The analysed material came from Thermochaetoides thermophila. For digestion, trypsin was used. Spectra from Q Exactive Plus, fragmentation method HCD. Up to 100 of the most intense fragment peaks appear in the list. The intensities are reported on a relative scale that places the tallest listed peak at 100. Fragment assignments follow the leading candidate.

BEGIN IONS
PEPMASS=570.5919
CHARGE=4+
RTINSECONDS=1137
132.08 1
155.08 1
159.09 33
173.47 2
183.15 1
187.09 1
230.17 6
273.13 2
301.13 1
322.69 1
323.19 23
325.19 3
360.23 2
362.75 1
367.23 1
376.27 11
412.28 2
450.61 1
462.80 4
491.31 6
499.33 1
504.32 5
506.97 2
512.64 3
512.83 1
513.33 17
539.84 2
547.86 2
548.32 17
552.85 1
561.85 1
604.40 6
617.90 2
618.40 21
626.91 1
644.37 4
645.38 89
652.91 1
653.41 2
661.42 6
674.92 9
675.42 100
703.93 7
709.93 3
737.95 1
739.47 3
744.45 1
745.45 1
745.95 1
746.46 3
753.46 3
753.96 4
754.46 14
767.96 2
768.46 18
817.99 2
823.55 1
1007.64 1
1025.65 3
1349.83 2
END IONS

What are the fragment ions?
y1 (376.27); y2 (491.31); y3 (548.32); y4 (645.38); y4^2 (323.19); y5 (744.45); b1 (367.23); b2^2 (362.75); b3 (823.55); b3^2 (412.28); b4^2 (462.80); b5 (1025.65); b5^2 (513.33); b6^2 (561.85); b7^2 (618.40); b8 (1349.83); b8^2 (675.42); b8^3 (450.61); b9^2 (768.46); b9^3 (512.64); b10^2 (817.99); b5-H2O (1007.64); b5-H2O^2 (504.32); b6-H2O^2 (552.85); int(PG) (155.08); int(NW-CO) (273.13); int(NW) (301.13); int(PIN) (325.19); immonium W (159.09); cleaved tag (230.17)

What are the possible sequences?
(tmt)-HK(tmt)VTTPINWVPGDK(tmt)
Confidence: high